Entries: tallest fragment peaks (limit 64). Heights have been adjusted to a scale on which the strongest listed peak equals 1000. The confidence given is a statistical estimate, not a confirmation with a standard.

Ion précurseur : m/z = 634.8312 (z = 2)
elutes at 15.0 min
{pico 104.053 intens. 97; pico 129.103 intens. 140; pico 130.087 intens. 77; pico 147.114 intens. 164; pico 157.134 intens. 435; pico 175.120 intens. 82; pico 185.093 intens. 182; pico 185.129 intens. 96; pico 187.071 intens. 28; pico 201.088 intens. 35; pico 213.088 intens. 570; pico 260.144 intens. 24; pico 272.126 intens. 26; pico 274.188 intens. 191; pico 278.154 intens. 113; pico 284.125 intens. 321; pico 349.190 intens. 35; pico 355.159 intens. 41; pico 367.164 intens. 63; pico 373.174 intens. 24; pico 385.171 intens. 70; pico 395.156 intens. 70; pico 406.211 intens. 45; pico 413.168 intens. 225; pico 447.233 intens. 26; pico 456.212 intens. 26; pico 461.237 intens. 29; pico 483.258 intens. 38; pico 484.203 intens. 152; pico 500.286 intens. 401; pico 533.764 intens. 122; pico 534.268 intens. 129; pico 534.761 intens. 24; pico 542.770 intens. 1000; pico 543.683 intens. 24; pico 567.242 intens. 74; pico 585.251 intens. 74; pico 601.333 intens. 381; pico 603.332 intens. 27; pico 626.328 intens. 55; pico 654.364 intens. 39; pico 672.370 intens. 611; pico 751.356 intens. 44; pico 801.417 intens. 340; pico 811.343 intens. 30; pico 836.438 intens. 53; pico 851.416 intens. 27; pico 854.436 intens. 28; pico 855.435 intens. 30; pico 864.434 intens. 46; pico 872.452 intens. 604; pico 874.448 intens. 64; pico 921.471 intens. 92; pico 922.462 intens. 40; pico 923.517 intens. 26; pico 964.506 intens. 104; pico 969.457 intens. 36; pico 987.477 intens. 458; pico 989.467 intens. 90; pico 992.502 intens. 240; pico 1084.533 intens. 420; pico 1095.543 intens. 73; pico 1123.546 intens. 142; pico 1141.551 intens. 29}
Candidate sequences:
#1 AIPDAEATPEVR [very high, 99%]
Calculated monoisotopic mass: 1267.6408 Da
Error: +5.5 ppm
Matched intensity: 75%
Bond coverage: 9 of 11
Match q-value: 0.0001
Source protein: Alkylhydroperoxidase AhpD core domain protein (DEACI_0535, A0A8S0VW17)
Assignments: a2 (157.134) | y1 (175.120) | internal-PD-CO (185.093) | b2 (185.129) | internal-DA (187.071) | internal-AE (201.088) | internal-PD (213.088) | internal-AEA (272.126) | y2 (274.188) | internal-PDA (284.125) | internal-AEAT (373.174) | internal-PDAE (413.168) | y4-NH3 (483.258) | internal-PDAEA (484.203) | y4 (500.286) | y10-H2O++ (533.764) | y10-H2O++ iso1 (534.268) | y10++ (542.770) | internal-PDAEAT (585.251) | y5 (601.333) | y6-H2O (654.364) | y6 (672.370) | y7 (801.417) | y8-H2O (854.436) | y8-H2O iso1 (855.435) | y8 (872.452) | y9 (987.477) | y10 (1084.533)

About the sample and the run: The sample is from Acididesulfobacillus acetoxydans. Conditions of this sample: strain: DSM 29876; material: cells; medium: anoxic basal medium with glycerol and yeast extract; time: mid-exponential phase; treatment: sulfate as electron acceptor (20 mM sulfate). The peptides come from proteins digested with trypsin. Fragment spectra were generated by HCD and measured on Orbitrap Exploris 480.